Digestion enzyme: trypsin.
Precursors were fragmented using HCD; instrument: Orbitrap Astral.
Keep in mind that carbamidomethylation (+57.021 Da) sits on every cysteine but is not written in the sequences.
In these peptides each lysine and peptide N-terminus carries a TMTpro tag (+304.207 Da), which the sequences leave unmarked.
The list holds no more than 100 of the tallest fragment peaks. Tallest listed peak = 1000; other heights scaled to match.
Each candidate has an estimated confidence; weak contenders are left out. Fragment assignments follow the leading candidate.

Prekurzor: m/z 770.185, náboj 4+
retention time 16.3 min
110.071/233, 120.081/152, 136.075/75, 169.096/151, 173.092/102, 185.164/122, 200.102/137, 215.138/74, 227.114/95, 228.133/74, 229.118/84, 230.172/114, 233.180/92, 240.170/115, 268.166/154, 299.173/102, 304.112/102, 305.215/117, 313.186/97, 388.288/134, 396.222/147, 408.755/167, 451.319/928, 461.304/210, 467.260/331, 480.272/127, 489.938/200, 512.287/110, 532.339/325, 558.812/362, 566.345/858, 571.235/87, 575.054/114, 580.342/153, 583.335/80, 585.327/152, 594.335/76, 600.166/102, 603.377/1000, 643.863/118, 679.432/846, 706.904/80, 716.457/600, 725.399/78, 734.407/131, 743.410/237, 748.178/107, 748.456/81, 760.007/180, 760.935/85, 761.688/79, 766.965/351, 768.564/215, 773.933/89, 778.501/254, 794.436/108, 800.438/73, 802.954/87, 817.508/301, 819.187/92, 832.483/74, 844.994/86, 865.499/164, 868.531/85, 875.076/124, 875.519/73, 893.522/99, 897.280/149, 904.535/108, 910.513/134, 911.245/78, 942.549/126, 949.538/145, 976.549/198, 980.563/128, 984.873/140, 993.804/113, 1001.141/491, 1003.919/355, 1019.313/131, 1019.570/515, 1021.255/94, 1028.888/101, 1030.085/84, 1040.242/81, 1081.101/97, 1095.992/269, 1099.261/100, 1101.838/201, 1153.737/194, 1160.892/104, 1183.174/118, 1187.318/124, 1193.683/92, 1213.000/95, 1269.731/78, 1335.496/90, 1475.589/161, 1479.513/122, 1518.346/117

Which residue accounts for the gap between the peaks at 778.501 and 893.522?
For a gap of 115.021, the match is aspartate (D), with residue mass 115.027.

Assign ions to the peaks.
y1 451.319, y2 566.345, y3 679.432, y4 778.501, y5 893.522, y6 980.563, y13++ 832.483, y17++ 1030.085, b2 461.304, b3 532.339, b4 603.377, b5 716.457, b6 817.508, b7 904.535, b8 1019.570, y5-H2O 875.519, internal PAV 268.166, internal AVQ 299.173, internal TSD 304.112, internal QAI 313.186, internal PAVQ 396.222, internal PAVQA 467.260, internal PAVQAI 580.342, intact tag 305.215

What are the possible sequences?
  GVAALTSDPAVQAIVLDTASDVLDK | 0.99